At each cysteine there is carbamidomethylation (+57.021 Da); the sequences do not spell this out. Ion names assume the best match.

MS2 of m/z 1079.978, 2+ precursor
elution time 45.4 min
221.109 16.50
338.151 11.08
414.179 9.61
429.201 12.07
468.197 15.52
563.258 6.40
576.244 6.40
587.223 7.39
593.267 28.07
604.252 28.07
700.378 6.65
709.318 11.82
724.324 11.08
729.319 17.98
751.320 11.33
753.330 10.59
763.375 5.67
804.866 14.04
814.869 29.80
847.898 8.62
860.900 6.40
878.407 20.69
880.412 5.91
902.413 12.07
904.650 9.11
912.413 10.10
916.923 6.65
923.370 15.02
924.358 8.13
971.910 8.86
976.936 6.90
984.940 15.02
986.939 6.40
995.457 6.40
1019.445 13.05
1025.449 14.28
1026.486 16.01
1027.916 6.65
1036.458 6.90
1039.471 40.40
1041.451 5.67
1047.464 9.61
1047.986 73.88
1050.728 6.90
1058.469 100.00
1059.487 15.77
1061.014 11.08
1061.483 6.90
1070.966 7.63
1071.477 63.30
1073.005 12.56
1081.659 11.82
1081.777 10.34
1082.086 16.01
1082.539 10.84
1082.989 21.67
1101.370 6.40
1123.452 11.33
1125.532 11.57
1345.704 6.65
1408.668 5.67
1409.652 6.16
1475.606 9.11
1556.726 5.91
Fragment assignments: 338.151 [b2]; 414.179 [int. FEH]; 576.244 [y5-NH3]; 593.267 [y5]; 604.252 [b4]; 751.320 [b5]; 763.375 [y7]; 878.407 [y8]; 902.413 [y17-H2O(2+)]; 923.370 [b7]; 984.940 [y18(2+)]; 1019.445 [y10-NH3]; 1036.458 [b8]; 1047.986 [parent-CH4SO(2+)]; 1070.966 [parent-H2O(2+)]; 1071.477 [parent-NH3(2+)]
Sequences that fit:
1. (carb)-FFEHFGDLSSADAVM(ox)NNAK: 85%
Modified residues: carbamylation on the N-terminus and oxidation on M15 | Molecular formula: C94H135N25O32S | Monoisotopic mass: 2157.9426 Da | Intensity explained: 34% | Bond coverage: 9 of 18 | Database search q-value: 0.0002 | Order taken from the database: E3-H4, G6-D7, S9-A11, A13-V14, M15-K19

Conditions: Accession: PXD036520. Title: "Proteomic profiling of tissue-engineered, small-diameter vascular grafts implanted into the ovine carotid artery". The origin of the sample is Ovis aries. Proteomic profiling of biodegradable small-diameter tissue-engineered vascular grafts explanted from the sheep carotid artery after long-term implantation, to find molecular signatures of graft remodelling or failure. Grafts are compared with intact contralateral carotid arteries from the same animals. Peptides were produced with trypsin as the protease. Instrument = timsTOF Pro.